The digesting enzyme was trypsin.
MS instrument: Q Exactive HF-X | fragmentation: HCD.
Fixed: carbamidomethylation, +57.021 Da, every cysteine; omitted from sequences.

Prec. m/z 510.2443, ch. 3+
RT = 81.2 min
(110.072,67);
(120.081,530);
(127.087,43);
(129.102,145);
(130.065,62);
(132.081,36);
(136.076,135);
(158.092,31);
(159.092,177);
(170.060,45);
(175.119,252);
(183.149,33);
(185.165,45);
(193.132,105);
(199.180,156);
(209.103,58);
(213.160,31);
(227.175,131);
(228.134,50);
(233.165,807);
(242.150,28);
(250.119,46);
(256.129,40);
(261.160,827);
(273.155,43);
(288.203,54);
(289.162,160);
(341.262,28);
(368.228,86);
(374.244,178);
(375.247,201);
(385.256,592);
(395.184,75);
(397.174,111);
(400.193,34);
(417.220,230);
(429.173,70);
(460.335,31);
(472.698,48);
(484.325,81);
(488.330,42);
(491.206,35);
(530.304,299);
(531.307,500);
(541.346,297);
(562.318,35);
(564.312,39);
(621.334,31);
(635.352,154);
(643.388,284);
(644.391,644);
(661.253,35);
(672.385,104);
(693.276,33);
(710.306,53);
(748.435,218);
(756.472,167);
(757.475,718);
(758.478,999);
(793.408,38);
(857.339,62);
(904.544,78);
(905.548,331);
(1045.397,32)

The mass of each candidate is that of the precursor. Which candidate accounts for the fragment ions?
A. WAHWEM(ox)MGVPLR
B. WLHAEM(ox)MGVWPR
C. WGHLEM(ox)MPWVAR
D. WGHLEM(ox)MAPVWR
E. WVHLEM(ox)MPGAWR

Final answer: A, WAHWEM(ox)MGVPLR.

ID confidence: 99%
Assigned peaks:
110.072 immonium H
158.092 y1-NH3
159.092 immonium W
175.119 y1
193.132 y3^2+
288.203 y2
368.228 y3-NH3
385.256 y3
395.184 b3
429.173 b6^2+
484.325 y4
541.346 y5
672.385 y6
710.306 b5
857.339 b6
1045.397 b8